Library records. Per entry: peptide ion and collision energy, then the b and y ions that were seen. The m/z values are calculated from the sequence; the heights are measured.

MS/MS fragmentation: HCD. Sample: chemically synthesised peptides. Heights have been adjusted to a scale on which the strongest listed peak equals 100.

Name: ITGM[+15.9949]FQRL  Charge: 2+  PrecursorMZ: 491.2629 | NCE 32
132.102, 12 y(1) | 215.139, 25 b(2) | 272.160, 2 b(3) | 288.203, 17 y(2) | 355.686, 8 y(5)^2+ | 384.197, 2 y(6)^2+
416.262, 22 y(3) | 425.716, 4 b(7)^2+ | 434.721, 10 y(7)^2+ | 563.330, 60 y(4) | 710.365, 15 y(5) | 767.387, 100 y(6)
850.424, 6 b(7) | 868.435, 55 y(7)

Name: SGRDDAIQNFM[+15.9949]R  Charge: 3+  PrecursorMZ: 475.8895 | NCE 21
175.119, 3 y(1) | 235.115, 2 y(3)^2+ | 292.136, 2 y(4)^2+ | 301.630, 7 b(6)^2+ | 322.154, 7 y(2) | 356.166, 14 y(5)^2+
358.172, 10 b(7)^2+ | 412.708, 4 y(6)^2+ | 422.201, 10 b(8)^2+ | 469.223, 13 y(3) | 479.223, 5 b(9)^2+ | 531.216, 4 b(5)
552.757, 2 b(10)^2+ | 583.266, 56 y(4) | 602.253, 100 b(6) | 711.324, 55 y(5) | 715.337, 45 b(7) | 843.396, 5 b(8)
957.438, 2 b(9)

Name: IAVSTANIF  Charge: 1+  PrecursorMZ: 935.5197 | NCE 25
185.128, 5 b(2) | 279.170, 2 y(2) | 284.197, 6 b(3) | 371.229, 5 b(4) | 393.213, 3 y(3) | 464.250, 3 y(4)
472.277, 8 b(5) | 543.314, 20 b(6) | 565.298, 8 y(5) | 652.330, 9 y(6) | 657.357, 68 b(7) | 751.398, 6 y(7)
770.441, 100 b(8)

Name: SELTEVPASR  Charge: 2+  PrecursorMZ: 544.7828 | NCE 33
175.119, 8 y(1) | 217.082, 87 b(2) | 262.151, 2 y(2) | 330.166, 18 b(3) | 333.188, 2 y(3) | 380.203, 2 y(7)^2+
430.241, 100 y(4) | 436.745, 1 y(8)^2+ | 529.309, 54 y(5) | 560.256, 3 b(5) | 658.352, 59 y(6) | 759.400, 98 y(7)
872.484, 42 y(8)

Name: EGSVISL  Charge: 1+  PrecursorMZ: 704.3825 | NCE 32
132.102, 5 y(1) | 187.071, 6 b(2) | 219.134, 35 y(2) | 274.103, 98 b(3) | 332.218, 20 y(3) | 373.172, 100 b(4)
486.256, 17 b(5) | 573.288, 5 b(6)

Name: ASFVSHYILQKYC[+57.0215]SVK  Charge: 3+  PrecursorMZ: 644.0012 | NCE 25
147.113, 12 y(1) | 159.076, 12 b(2) | 306.145, 13 b(3) | 405.213, 5 b(4) | 513.276, 4 y(8)^2+ | 651.350, 9 y(10)^2+
656.307, 17 y(5) | 719.380, 3 b(12)^2+ | 719.879, 21 y(11)^2+ | 763.395, 100 y(12)^2+ | 784.402, 11 y(6) | 792.367, 5 b(7)
812.929, 58 y(13)^2+ | 842.911, 3 b(14)^2+ | 886.464, 74 y(14)^2+ | 905.452, 14 b(8) | 912.461, 4 y(7) | 929.980, 19 y(15)^2+
1018.536, 5 b(9) | 1146.594, 8 b(10)

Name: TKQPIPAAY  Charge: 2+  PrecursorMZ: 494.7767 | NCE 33
182.081, 100 y(1) | 230.150, 18 b(2) | 253.118, 38 y(2) | 284.676, 1 b(5)^2+ | 324.155, 5 y(3) | 333.203, 5 b(6)^2+
358.208, 25 b(3) | 368.721, 3 b(7)^2+ | 404.240, 1 b(8)^2+ | 421.208, 47 y(4) | 455.261, 7 b(4) | 534.292, 3 y(5)
568.345, 23 b(5) | 631.345, 2 y(6) | 665.398, 2 b(6) | 736.435, 14 b(7) | 807.472, 10 b(8)

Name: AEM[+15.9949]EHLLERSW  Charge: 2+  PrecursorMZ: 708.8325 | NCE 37
201.087, 33 b(2) | 205.097, 12 y(1) | 292.129, 6 y(2) | 348.122, 10 b(3) | 448.230, 24 y(3) | 470.754, 35 y(7)^2+
477.165, 2 b(4) | 535.275, 2 y(8)^2+ | 563.271, 3 b(9)^2+ | 577.273, 35 y(4) | 608.793, 7 y(9)^2+ | 614.224, 13 b(5)
673.314, 3 y(10)^2+ | 690.357, 89 y(5) | 727.308, 6 b(6) | 803.441, 100 y(6) | 840.392, 2 b(7) | 940.500, 59 y(7)
1069.542, 25 y(8) | 1125.536, 2 b(9) | 1216.578, 3 y(9)

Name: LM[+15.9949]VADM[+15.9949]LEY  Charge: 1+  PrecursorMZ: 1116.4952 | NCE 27
261.127, 87 b(2) | 311.124, 3 y(2) | 360.195, 67 b(3) | 424.208, 8 y(3) | 431.232, 42 b(4) | 546.259, 82 b(5)
571.243, 21 y(4) | 686.270, 10 y(5) | 693.295, 100 b(6) | 757.307, 12 y(6) | 806.379, 73 b(7) | 856.376, 31 y(7)
935.421, 60 b(8) | 1003.411, 2 y(8)

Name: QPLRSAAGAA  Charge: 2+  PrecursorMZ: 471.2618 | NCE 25
161.092, 100 y(2) | 218.114, 100 y(3) | 289.151, 58 y(4) | 360.188, 11 y(5) | 362.709, 11 b(7)^2+ | 407.233, 11 y(9)^2+
426.738, 47 b(9)^2+ | 447.220, 11 y(6) | 603.321, 21 y(7) | 653.373, 11 b(6) | 716.405, 21 y(8) | 724.410, 16 b(7)
781.432, 16 b(8) | 813.458, 5 y(9) | 852.469, 5 b(9)

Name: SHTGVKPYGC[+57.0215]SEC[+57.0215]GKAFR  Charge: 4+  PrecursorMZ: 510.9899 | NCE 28
175.119, 3 y(1) | 225.098, 54 b(2) | 289.674, 2 y(5)^2+ | 322.187, 3 y(2) | 326.146, 10 b(3) | 354.195, 3 b(7)^2+
369.689, 9 y(6)^2+ | 383.167, 4 b(4) | 393.224, 11 y(3) | 435.727, 2 b(8)^2+ | 477.727, 3 y(8)^2+ | 477.876, 42 y(12)^3+
482.236, 10 b(5) | 520.575, 6 y(13)^3+ | 521.319, 3 y(4) | 557.742, 5 y(9)^2+ | 572.605, 19 y(15)^3+ | 578.341, 7 y(5)
586.253, 29 y(10)^2+ | 606.287, 100 y(16)^3+ | 610.331, 5 b(6) | 652.290, 3 b(12)^2+ | 667.784, 19 y(11)^2+ | 716.311, 61 y(12)^2+
738.372, 7 y(6) | 780.358, 3 y(13)^2+ | 867.414, 3 y(7) | 954.446, 2 y(8) | 1171.498, 2 y(10)

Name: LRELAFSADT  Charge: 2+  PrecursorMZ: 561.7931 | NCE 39
120.066, 86 y(1) | 235.092, 57 y(2) | 270.192, 14 b(2) | 393.162, 3 y(4) | 399.235, 18 b(3) | 409.232, 5 b(7)^2+
512.319, 27 b(4) | 583.356, 100 b(5) | 730.425, 60 b(6) | 817.457, 44 b(7) | 888.494, 21 b(8) | 1003.521, 36 b(9)

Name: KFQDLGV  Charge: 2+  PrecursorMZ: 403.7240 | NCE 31
118.086, 90 y(1) | 175.108, 85 y(2) | 260.132, 2 b(4)^2+ | 276.171, 18 b(2) | 288.192, 1 y(3) | 404.229, 46 b(3)
519.256, 100 b(4) | 632.340, 12 b(5) | 689.362, 16 b(6)

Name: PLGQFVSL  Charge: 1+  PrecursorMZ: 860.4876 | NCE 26
211.144, 6 b(2) | 268.166, 7 b(3) | 396.224, 47 b(4) | 543.293, 64 b(5) | 642.361, 100 b(6) | 650.351, 7 y(6)
729.393, 24 b(7)